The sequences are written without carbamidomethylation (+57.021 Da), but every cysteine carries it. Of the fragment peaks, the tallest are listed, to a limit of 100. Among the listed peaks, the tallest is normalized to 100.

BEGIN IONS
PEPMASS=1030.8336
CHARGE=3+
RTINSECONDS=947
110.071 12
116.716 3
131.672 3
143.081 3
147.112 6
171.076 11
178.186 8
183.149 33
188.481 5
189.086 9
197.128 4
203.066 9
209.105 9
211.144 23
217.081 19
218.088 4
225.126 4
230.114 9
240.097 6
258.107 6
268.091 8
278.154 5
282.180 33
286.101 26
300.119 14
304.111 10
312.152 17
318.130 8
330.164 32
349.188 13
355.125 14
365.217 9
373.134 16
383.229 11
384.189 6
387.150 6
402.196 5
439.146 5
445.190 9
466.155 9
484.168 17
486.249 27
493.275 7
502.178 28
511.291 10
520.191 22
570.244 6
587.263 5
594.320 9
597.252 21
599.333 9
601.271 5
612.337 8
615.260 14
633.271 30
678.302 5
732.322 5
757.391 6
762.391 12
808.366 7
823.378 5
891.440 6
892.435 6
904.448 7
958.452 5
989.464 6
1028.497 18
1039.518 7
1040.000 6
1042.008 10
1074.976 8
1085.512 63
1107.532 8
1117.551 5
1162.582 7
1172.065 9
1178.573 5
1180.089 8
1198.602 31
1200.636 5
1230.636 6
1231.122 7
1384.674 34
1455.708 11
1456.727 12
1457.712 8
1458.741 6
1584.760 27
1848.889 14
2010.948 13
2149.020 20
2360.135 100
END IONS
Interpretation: DSTSELVPIATQTYEAWLGHEYLHAMK
Probability: 99%
Alternative assignments: -
PTMs: none; Formula: C139H208N34O44S; Calculated mass: 3089.4804 Da; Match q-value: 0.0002; Precursor neutral mass: 3089.479 Da
Explained peaks: 110.071 imm(H), 147.112 y1, 171.076 int. ST-H2O, 183.149 int. PI-CO, 189.086 int. ST, 197.128 int. VP, 203.066 b2, 211.144 int. PI, 217.081 int. SE, 230.114 int. TQ, 278.154 y2, 282.180 int. PIA, 286.101 b3-H2O, 300.119 int. TSE-H2O, 304.111 b3, 318.130 int. TSE, 330.164 int. SEL, 349.188 y3, 373.134 b4-H2O, 383.229 int. PIAT, 402.196 int. ATQT, 486.249 y4, 502.178 b5-H2O, 520.191 b5, 599.333 y5, 612.337 int. PIATQT, 615.260 b6-H2O, 633.271 b6, 762.391 y6, 891.440 y7, 892.435 y7 13C, 1028.497 y8, 1085.512 y9, 1180.089 y20^2, 1198.602 y10, 1384.674 y11, 1455.708 y12, 1584.760 y13, 1848.889 y15, 2149.020 y18

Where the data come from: Proteins were cut into peptides with trypsin. MS instrument: Orbitrap Fusion Lumos.